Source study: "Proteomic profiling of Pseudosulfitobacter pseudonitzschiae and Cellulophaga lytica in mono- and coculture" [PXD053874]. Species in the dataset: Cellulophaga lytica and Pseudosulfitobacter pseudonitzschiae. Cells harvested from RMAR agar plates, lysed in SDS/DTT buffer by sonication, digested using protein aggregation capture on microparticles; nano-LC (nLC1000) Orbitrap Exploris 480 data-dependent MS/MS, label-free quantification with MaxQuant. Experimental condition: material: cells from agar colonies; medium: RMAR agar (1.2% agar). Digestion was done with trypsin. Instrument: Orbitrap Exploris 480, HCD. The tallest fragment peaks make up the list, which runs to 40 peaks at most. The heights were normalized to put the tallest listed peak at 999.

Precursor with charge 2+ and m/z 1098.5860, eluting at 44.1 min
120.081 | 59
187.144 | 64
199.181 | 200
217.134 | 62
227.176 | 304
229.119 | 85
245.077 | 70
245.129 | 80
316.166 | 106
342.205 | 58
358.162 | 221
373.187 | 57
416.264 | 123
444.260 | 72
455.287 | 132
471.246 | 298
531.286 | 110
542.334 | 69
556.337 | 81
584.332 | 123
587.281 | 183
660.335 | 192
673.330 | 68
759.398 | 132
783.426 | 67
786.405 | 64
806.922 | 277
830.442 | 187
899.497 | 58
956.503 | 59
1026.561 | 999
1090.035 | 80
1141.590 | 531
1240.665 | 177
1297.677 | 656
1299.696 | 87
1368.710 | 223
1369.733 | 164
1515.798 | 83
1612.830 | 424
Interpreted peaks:
  416.264 y3
  531.286 y4
  660.335 y5
  759.398 y6
  830.442 y7
  1026.561 y9
  1141.590 y10
  1240.665 y11
  1297.677 y12
  1368.710 y13
  1515.798 y14
  1612.830 y15
  806.922 y15^2
  227.176 b2
  455.287 b4
  584.332 b5
  899.497 b8
  956.503 b9
  199.181 a2
  556.337 a5
  217.134 internal PF-CO
  229.119 internal LD
  245.077 internal DE
  245.129 internal PF
  316.166 internal PFA
  342.205 internal LLD
  358.162 internal LDE
  373.187 internal PFAG
  471.246 internal LLDE
  587.281 internal PFAGVD
  120.081 Imm-F
Potential peptides:
1. ILLDEPFAGVDPVAVEDIQR 99%
PTMs: none | Chemical formula: C99H158N24O32 | Mass error: +4.6 ppm | Explained intensity: 90% | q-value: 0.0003 | From protein: Fe(3+)-transporting ATPase (Celly_0034, F0RFC7) | Organism: Cellulophaga lytica | Precursor neutral mass: 2195.157 Da | Specificity: one end was not made by the enzyme | Order not fixed by the main ion series: L3-D4, P12-V13, I18-R20